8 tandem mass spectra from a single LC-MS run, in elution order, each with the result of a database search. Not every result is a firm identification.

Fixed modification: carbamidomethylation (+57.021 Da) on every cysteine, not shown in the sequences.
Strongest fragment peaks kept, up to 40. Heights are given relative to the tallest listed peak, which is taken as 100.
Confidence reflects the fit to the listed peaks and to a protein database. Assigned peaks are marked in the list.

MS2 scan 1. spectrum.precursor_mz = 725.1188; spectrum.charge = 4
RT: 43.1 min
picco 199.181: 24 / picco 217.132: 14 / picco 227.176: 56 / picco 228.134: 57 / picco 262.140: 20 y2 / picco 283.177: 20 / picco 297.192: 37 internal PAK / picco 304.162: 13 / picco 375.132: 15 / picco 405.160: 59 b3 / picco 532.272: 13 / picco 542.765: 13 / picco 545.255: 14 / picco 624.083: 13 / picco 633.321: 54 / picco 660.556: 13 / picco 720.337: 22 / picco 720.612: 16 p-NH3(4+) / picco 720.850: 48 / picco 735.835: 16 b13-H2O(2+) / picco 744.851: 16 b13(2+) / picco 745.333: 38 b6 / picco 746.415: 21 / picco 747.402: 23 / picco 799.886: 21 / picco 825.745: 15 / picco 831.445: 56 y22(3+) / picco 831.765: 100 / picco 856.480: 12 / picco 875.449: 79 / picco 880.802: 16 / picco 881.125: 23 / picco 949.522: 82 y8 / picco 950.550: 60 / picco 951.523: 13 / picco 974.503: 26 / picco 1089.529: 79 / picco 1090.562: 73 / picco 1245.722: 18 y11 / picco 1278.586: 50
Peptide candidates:
- CPFPSRPDNGFVNYPAKPVLSYKDK with an M+1 precursor [0.85]
PTMs: only the fixed ones
Precursor neutral mass: 2896.446 Da (M+1 peak)

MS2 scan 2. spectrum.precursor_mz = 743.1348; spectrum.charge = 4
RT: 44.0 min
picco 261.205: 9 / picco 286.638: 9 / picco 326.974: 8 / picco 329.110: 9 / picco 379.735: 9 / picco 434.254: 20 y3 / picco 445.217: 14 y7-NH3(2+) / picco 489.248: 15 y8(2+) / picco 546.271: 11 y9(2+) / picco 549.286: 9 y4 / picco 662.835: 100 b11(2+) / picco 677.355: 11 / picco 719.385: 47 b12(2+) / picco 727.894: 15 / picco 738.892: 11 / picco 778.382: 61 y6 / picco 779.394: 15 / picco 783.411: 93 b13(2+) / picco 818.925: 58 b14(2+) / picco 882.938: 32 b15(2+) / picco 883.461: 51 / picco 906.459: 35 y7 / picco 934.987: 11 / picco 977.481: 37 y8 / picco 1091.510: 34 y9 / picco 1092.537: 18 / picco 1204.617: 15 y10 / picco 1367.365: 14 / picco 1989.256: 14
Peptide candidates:
- LQEHLRPYATDLQAQINAQTQDMKR with an M+1 precursor [0.85]
PTMs: none
Precursor neutral mass: 2968.510 Da (M+1 peak)

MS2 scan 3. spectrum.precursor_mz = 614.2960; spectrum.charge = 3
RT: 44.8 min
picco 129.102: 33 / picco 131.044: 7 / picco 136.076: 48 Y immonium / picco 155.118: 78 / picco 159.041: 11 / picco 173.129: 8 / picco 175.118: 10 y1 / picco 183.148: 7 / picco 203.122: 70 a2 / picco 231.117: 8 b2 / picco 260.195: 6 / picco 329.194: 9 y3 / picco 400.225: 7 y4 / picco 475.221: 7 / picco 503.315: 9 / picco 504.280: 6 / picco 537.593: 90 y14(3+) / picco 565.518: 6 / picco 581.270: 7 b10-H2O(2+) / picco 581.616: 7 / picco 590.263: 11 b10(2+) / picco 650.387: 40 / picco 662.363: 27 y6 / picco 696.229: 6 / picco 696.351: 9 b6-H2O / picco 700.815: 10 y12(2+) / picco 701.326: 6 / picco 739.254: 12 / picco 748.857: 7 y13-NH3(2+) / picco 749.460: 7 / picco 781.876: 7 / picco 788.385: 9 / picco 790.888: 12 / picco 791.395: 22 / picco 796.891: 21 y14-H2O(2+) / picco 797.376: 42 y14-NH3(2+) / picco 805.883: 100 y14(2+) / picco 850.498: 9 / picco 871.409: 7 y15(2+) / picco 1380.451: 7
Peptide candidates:
- VMPICLPSKDYVAPGR, carrying a calcium ion in place of two protons (+37.947 Da) at an undetermined site [0.40]
Precursor neutral mass: 1839.866 Da

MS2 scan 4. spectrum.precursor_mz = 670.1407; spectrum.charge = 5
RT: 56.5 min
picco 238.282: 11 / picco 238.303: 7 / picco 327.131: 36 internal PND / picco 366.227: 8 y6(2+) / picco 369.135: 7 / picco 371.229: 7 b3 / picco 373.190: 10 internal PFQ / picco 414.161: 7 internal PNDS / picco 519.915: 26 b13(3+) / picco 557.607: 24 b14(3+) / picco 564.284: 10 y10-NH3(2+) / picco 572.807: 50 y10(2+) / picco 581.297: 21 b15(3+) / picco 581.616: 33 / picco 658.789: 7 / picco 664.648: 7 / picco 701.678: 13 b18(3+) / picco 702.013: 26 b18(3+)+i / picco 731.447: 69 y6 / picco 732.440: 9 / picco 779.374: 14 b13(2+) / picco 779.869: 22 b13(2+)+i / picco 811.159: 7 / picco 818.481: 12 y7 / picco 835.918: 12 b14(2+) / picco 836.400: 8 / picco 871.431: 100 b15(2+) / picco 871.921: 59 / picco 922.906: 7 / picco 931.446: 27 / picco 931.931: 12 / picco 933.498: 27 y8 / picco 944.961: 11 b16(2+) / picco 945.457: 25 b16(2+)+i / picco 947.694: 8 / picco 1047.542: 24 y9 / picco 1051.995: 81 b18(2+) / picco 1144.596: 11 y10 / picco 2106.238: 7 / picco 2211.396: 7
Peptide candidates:
- LKETEYNVRDHGDLAFVDVPNDSPFQIVK with an M+1 precursor [0.90]
PTMs: none
Precursor neutral mass: 3345.667 Da (M+1 peak)

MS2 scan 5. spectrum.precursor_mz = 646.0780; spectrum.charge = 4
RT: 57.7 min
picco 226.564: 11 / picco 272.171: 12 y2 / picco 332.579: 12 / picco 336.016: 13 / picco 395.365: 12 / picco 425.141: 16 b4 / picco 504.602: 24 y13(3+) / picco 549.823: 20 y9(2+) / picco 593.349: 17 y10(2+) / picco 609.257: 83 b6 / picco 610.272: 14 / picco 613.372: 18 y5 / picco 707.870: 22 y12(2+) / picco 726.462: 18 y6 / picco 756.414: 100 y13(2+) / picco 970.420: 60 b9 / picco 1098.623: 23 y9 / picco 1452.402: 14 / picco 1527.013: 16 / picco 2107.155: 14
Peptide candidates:
- DHGDLAFVDVPNDSPFQIVKNPR with an M+1 precursor [0.90]
PTMs: none
Precursor neutral mass: 2580.283 Da (M+1 peak)

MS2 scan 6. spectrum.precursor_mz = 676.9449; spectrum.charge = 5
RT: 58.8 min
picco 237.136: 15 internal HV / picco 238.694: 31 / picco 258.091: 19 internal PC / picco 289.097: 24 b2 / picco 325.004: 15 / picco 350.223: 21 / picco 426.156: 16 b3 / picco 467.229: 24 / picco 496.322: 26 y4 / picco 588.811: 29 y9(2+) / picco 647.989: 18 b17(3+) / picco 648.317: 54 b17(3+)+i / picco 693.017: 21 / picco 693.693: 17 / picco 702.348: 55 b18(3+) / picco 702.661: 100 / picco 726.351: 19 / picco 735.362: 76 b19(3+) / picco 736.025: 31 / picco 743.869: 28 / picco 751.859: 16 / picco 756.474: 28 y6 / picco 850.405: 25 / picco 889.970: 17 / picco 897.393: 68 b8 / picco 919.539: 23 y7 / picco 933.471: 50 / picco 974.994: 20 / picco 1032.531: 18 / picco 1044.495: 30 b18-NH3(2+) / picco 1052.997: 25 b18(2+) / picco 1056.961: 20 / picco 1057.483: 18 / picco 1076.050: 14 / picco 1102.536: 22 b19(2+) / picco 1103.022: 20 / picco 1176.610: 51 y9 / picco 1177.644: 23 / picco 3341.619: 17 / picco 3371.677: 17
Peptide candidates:
- CQHSVLGDFKPYRPGQAYVPCYFIHVLK with an M+1 precursor [0.90]
PTMs: only the fixed ones
Precursor neutral mass: 3379.688 Da (M+1 peak)

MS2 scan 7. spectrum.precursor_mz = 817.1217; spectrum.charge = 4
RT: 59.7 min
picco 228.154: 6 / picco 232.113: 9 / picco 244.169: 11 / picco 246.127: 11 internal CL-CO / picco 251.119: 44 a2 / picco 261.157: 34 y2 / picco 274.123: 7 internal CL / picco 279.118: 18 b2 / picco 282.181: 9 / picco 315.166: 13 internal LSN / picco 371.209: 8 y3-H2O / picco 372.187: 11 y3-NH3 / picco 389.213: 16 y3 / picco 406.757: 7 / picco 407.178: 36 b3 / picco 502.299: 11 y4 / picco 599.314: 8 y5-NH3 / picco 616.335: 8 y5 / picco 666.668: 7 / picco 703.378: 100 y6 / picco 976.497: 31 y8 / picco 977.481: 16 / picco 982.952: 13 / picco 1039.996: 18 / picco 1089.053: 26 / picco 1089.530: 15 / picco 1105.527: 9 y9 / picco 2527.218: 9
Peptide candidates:
- MFQMFESSHKDLLFSDDTECLSNLQNK with an M+1 precursor [0.90]
PTMs: only the fixed ones
Precursor neutral mass: 3264.458 Da (M+1 peak)

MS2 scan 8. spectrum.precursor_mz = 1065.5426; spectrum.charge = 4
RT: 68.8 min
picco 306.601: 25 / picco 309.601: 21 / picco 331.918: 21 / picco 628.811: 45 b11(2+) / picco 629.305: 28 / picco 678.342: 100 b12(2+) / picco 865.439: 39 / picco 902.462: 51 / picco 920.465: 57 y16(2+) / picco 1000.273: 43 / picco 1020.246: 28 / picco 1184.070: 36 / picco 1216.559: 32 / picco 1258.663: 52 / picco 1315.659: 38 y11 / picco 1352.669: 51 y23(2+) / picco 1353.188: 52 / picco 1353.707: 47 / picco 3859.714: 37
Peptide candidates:
- TCPKPDELPFAVVVPLKTFYDPGEQIVYSCKPGYVSR with an M+2 precursor [0.60]
Precursor neutral mass: 4258.141 Da (M+2 peak)

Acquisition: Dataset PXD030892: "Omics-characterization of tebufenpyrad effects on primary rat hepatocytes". Species of origin: Rattus norvegicus. The study examines how the pesticide and mitochondrial complex I inhibitor tebufenpyrad affects liver cells using proteomics. Primary rat hepatocytes were exposed for 24 hours to tebufenpyrad or a DMSO solvent control in triplicate, and both cell lysates and culture media (secretome) were analysed. Cells lysed in IP lysis buffer; media proteins acetone-precipitated; urea denaturation, TCEP reduction, iodoacetamide alkylation, trypsin digestion, C18 tip desalting; LC-MS/MS on Q Exactive. Sample details: treatment: vehicle (DMSO); dose: 0 µM (1% DMSO); time: 24 h. Protein cleavage by trypsin. The data come from Q Exactive.